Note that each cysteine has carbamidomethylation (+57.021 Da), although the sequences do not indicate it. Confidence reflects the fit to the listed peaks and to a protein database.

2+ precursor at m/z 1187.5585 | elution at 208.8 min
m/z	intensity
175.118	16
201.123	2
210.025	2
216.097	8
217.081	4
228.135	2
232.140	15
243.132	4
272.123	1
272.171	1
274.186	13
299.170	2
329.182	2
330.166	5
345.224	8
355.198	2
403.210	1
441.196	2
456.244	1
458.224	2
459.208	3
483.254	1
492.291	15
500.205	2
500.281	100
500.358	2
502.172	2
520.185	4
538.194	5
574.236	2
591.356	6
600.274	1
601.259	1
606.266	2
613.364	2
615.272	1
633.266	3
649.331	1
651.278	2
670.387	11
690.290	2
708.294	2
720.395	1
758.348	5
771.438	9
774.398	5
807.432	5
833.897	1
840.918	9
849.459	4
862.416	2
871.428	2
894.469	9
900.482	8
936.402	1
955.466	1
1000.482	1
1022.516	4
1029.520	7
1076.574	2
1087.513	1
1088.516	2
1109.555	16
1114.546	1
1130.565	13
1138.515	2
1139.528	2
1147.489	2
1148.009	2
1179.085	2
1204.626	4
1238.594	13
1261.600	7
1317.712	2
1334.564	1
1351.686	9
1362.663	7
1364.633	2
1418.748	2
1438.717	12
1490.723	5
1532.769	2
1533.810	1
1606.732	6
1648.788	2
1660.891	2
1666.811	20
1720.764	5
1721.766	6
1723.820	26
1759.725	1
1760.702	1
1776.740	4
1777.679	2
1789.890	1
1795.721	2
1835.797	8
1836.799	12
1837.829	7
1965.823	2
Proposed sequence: FGMSDLGPMSLESQSSEVFLGR (0.99)
Modifications: none | Molecular formula: C102H160N26O35S2 | Theoretical neutral mass: 2373.0981 Da | Matched intensity: 37% | Cleavages seen: 16 of 21 | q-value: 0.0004 | Precursor neutral mass: 2373.102 Da
Identified fragments: {"y1": 175.12, "y2": 232.14, "internal-SLE": 330.17, "y3": 345.22, "internal-LESQ": 458.22, "y4": 492.29, "b5-H2O": 520.19, "b5": 538.19, "y5": 591.36, "b6-H2O": 633.27, "b6": 651.28, "b7-H2O": 690.29, "b7": 708.29, "y6": 720.40, "y7": 807.43, "y15++": 833.90, "y16++": 862.42, "y8": 894.47, "b9": 936.40, "y9": 1022.52, "y10": 1109.56, "y11": 1238.59, "b13-H2O": 1334.56, "y12": 1351.69, "y13": 1438.72, "y15-H2O": 1648.79, "y15": 1666.81, "y16": 1723.82}

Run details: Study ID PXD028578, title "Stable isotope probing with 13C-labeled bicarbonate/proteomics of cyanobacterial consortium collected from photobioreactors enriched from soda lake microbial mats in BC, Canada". Organism of origin: Phormidium sp. OSCR. Experimental condition: material: cell pellet; treatment: 13C-bicarbonate (2% 13C); setting: stirred photobioreactor, 16:8 h light:dark. The peptides result from digestion with trypsin. Instrument: Q Exactive, HCD.